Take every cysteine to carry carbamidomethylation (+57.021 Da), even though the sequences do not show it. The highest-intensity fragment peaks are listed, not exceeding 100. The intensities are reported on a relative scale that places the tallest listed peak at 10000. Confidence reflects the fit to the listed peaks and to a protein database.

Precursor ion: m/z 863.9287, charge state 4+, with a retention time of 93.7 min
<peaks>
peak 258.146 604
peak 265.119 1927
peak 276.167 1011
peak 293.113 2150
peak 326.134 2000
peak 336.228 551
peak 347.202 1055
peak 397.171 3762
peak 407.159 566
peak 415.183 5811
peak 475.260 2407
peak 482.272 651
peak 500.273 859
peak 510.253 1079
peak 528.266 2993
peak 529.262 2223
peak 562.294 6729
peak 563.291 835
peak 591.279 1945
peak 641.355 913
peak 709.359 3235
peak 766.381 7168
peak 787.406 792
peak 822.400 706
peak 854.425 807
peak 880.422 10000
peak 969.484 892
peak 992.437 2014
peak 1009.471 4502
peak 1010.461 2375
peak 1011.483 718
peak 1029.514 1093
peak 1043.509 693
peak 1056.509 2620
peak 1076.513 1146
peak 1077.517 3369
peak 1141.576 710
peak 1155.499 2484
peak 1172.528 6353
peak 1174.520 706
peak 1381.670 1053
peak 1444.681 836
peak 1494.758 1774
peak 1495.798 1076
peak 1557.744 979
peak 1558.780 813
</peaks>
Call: EVDAIIDGKDPVEIKEADFPVYENGFSQATR
Certainty: 99%
Modifications: none
Calculated monoisotopic mass: 3451.6783 Da
Intensity explained: 76%
Backbone bonds with an ion: 16 of 30
From protein: Transketolase (tkt, A0AAX1K0X2)
Position in protein: 324-354
Protein's organism: Streptococcus mutans
Identified fragments:
ion	m/z
internal-YE-CO	265.119
y(2)	276.167
internal-YE	293.113
b(3)-H2O	326.134
y(3)	347.202
b(4)-H2O	397.171
b(4)	415.183
y(4)	475.260
a(5)	500.273
b(5)-H2O	510.253
b(5)	528.266
y(5)	562.294
b(6)	641.355
y(6)	709.359
y(7)	766.381
y(8)	880.422
b(18)^2+	969.484
y(9)-NH3	992.437
y(9)	1009.471
b(10)	1056.509
y(10)-NH3	1155.499
y(10)	1172.528
b(13)	1381.670
b(14)	1494.758

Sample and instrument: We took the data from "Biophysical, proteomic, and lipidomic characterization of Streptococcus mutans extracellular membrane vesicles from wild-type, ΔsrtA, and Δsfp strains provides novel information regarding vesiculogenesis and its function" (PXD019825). The origin of the sample is Streptococcus mutans serotype C. Conditions of this sample: material: cytoplasmic membrane; medium: Terleckyj defined medium; genotype: sfp deletion. The protein sample was treated with trypsin for digestion. The mass spectrometer was Q Exactive HF.